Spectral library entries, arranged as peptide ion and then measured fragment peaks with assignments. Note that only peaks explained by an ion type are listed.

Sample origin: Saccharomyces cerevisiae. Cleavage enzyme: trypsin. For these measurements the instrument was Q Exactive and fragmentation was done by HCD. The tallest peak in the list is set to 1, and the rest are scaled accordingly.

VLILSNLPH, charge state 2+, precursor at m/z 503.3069
70.066 | 0.037 (Imm-P)
72.081 | 0.399 (Imm-V)
86.097 | 1.000 (Imm-L/I)
87.055 | 0.016 (Imm-N)
110.071 | 0.149 (Imm-H)
156.076 | 0.112 (y1)
173.128 | 0.019 (internal LS-CO)
185.164 | 0.756 (a2)
199.179 | 0.215 (internal LI-CO)
201.122 | 0.017 (internal LS)
202.082 | 0.015 (internal SN)
213.159 | 0.743 (b2)
227.175 | 0.116 (internal LI)
235.118 | 0.225 (y2-H2O)
253.128 | 0.898 (y2)
314.205 | 0.013 (internal ILS)
315.165 | 0.045 (internal LSN)
326.243 | 0.113 (b3)
366.213 | 0.057 (y3)
428.249 | 0.064 (internal ILSN)
480.255 | 0.041 (y4)
567.286 | 0.226 (y5)
680.370 | 0.228 (y6)
793.453 | 0.172 (y7)
Assignment confidence: very high